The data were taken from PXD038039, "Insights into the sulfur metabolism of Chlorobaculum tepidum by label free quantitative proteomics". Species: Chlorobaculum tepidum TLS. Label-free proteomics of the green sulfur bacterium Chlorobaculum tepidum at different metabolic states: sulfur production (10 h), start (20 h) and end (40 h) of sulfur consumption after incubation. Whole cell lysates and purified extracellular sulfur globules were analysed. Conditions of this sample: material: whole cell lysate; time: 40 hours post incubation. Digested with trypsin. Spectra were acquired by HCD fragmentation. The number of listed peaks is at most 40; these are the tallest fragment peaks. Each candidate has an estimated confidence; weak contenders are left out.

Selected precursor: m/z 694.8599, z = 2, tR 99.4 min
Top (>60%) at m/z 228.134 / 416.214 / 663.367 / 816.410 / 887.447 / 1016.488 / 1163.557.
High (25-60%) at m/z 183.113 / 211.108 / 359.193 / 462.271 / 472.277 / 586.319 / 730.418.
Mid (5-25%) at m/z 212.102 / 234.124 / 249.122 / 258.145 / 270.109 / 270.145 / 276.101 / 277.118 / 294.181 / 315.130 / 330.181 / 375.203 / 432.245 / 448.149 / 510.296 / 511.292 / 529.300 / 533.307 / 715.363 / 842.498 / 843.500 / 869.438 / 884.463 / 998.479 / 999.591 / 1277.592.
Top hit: M(+15.99)QDGVIGSLPVEK
Assignment confidence: 90%
Mods: oxidation on M1 | Bond coverage: 4 of 12 | Organism: Chlorobaculum tepidum
Peak identities:
212.102,b(2)-CH4SO
258.145,y(2)-H2O
276.101,b(2)
448.149,b(4)
472.277,y(4)
842.498,y(8)
Probably co-isolated: LNFEATEGLGPDK, 2+, precursor 695.85. Ions: b(2) 228.134, y(3) 359.193, b(3) 375.203, y(4) 416.214, y(5) 529.300, y(6) 586.319, y(7) 715.363, y(8) 816.410, y(9) 887.447, y(10) 1016.488, y(11) 1163.557